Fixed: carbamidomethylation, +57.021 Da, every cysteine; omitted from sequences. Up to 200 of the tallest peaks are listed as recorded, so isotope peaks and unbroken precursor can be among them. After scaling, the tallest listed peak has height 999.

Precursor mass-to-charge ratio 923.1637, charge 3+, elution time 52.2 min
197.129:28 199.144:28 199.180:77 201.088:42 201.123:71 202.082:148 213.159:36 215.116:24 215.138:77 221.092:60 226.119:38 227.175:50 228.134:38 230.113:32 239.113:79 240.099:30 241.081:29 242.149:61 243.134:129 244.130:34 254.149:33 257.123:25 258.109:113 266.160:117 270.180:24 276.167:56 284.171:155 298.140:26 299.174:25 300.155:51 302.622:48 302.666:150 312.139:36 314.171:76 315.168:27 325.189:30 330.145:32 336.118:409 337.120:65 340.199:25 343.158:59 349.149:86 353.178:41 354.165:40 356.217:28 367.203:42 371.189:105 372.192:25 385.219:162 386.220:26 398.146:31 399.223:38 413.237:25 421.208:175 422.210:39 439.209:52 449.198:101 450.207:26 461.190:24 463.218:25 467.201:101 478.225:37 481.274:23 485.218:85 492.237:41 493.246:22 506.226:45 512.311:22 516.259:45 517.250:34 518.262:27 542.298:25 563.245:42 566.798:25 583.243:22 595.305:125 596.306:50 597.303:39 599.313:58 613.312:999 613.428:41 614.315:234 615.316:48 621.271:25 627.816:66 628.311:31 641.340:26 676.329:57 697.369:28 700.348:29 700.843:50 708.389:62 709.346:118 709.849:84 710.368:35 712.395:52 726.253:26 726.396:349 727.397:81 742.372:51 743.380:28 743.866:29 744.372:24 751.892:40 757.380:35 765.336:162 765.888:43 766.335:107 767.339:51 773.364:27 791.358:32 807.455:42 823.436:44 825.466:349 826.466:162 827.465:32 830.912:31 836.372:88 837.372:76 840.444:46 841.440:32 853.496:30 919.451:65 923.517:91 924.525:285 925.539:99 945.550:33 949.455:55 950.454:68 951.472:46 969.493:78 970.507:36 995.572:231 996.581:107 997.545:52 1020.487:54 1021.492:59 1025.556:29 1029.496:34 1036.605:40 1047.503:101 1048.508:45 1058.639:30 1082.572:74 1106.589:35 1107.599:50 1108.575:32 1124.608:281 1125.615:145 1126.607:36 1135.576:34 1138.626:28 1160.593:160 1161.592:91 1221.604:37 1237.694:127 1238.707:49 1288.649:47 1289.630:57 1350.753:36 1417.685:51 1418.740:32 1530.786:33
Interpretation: YGDIGGLDKQIQELIEAVVLPMTHK
Confidence in the match: confident, 99%
Other contenders: none
Monoisotopic mass: 2766.4626 Da
Share of listed intensity explained: 64%
Bonds covered: 21 of 24
Protein: 26s protease regulatory subunit 6a (EmuJ_001190500, A0A068XYP6)
Species: Echinococcus multilocularis
Residues the ladder does not order: Y1-G2, A17-V18, H24-K25
Matched peaks: {"613.312": "y5", "336.118": "b3", "825.466": "y7", "726.396": "y6", "1124.608": "y10", "614.315": "y5+i", "995.572": "y9", "421.208": "a4", "826.466": "y7+i", "385.219": "y3", "1160.593": "b11", "284.171": "y2", "1125.615": "y10+i", "243.134": "int(EL)", "1237.694": "y11", "595.305": "y5-H2O", "709.346": "b13^2", "266.160": "y2-H2O", "258.109": "int(QE)", "996.581": "y9+i", "371.189": "int(IQE)", "449.198": "b4", "1047.503": "b10", "1161.592": "b11+i", "709.849": "b13^2+i", "727.397": "y6+i", "239.113": "int(TH)", "215.138": "int(EL-CO)", "199.180": "int(LI-CO)", "314.171": "int(IEA)", "337.120": "b3+i", "919.451": "b9", "708.389": "y6-H2O", "242.149": "int(QI)", "221.092": "b2", "343.158": "int(GDIG)", "676.329": "b7", "1417.685": "b13", "300.155": "int(EAV)", "596.306": "y5-H2O+i", "227.175": "int(LI)", "700.843": "b13-NH3^2", "1107.599": "y10-NH3", "1238.707": "y11+i", "615.316": "y5+2i", "1288.649": "b12", "516.259": "y4", "506.226": "b5", "1048.508": "b10+i", "765.888": "b14^2", "367.203": "y3-H2O", "807.455": "y7-H2O", "563.245": "b6", "201.088": "int(EA)", "353.178": "int(IQE-H2O)", "422.210": "a4+i", "399.223": "int(EAVV)", "228.134": "int(IGG)", "478.225": "a5", "312.139": "int(PMT-H2O)", "213.159": "int(VL)", "1106.589": "y10-H2O", "757.380": "b14-NH3^2", "1029.496": "b10-H2O", "244.130": "int(DK)", "1530.786": "b14", "827.465": "y7+2i", "791.358": "b8", "330.145": "int(PMT)", "230.113": "int(QE-CO)", "240.099": "int(QE-H2O)", "700.348": "b13-H2O^2", "356.217": "int(ELI)", "199.144": "int(VV)", "386.220": "y3+i", "372.192": "int(IQE)+i", "413.237": "y7^2", "270.180": "int(AVV)"}

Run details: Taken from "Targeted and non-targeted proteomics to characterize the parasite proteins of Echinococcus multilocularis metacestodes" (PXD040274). Taxon: Echinococcus multilocularis. The sample: material: metacestode vesicle tissue; method: nanoLC C18, Q Exactive, data-dependent label-free. Proteins were subjected to digestion with trypsin. Tandem mass spectra were obtained by HCD.